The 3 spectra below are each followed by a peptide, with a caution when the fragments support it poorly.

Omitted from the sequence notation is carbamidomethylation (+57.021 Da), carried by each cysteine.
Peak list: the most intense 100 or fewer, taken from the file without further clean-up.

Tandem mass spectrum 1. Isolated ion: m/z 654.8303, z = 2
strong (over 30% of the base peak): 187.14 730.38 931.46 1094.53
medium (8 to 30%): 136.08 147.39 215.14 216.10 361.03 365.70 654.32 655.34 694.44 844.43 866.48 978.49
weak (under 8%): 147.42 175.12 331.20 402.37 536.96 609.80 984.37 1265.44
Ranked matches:
1) TLYSNPSINGSR | uncertain
2) TIYSNPSINGSR | uncertain
Precursor neutral mass: 1307.646 Da
Assigned peaks for the leading candidate: imm Y at 136.08 | y1 at 175.12 | a2 at 187.14 | b2 at 215.14 | y7²⁺ at 365.70 | y7 at 730.38 | y8 at 844.43 | y9 at 931.46 | y10 at 1094.53

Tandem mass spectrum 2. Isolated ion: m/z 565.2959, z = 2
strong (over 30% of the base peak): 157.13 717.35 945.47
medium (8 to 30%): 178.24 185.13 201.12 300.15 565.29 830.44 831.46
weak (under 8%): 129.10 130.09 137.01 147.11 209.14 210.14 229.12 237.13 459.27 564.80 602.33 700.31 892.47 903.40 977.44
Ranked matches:
1) ALDIDNNQVK | secure
PTMs: none
Theoretical neutral mass: 1128.5775 Da
Cleavages seen: 5 of 9
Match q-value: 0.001
Precursor neutral mass: 1128.577 Da
Assigned peaks: y1-H2O at 129.10 | y1-NH3 at 130.09 | y1 at 147.11 | a2 at 157.13 | b2 at 185.13 | internal LD-CO at 201.12 | internal LD at 229.12 | b3 at 300.15 | y5 at 602.33 | y6 at 717.35 | y7 at 830.44 | y8 at 945.47

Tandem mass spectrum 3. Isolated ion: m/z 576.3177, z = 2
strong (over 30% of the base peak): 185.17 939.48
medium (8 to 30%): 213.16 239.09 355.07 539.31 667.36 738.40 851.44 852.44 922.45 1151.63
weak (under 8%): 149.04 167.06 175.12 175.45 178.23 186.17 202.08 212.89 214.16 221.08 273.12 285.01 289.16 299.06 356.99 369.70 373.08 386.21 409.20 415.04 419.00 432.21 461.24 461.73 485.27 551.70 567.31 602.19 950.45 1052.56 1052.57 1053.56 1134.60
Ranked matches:
1) VISNAQLHNR | secure
PTMs: none
Theoretical neutral mass: 1150.6207 Da
Cleavages seen: 7 of 9
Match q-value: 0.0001
Protein match: Phospholipase A-2-activating protein (LOC113502317, A0A7E5WG13)
Position in protein: 735-744
Precursor neutral mass: 1150.621 Da
Assigned peaks: y1 at 175.12 | a2 at 185.17 | a2 iso1 at 186.17 | internal SN at 202.08 | b2 at 213.16 | b2 iso1 at 214.16 | internal SNA at 273.12 | y2 at 289.16 | y6²⁺ at 369.70 | y3-NH3 at 409.20 | y8-H2O²⁺ at 461.24 | y8-NH3²⁺ at 461.73 | b5 at 485.27 | y4 at 539.31 | parent-H2O²⁺ at 567.31 | y5 at 667.36 | y6 at 738.40 | y8-NH3 at 922.45 | y8 at 939.48 | y9 at 1052.56 | y9 iso1 at 1053.56 | parent at 1151.63

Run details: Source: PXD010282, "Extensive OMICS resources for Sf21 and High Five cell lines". Species listed for the study: Spodoptera frugiperda and Trichoplusia ni. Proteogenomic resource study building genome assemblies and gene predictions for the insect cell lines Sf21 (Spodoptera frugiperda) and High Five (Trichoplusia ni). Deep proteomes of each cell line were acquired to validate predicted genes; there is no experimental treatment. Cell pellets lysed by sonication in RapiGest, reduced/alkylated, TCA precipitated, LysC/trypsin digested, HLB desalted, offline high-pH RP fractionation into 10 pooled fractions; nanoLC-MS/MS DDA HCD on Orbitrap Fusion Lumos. The proteins had been digested by trypsin. Fragments with a clear isotope pattern were recalculated as singly charged ions.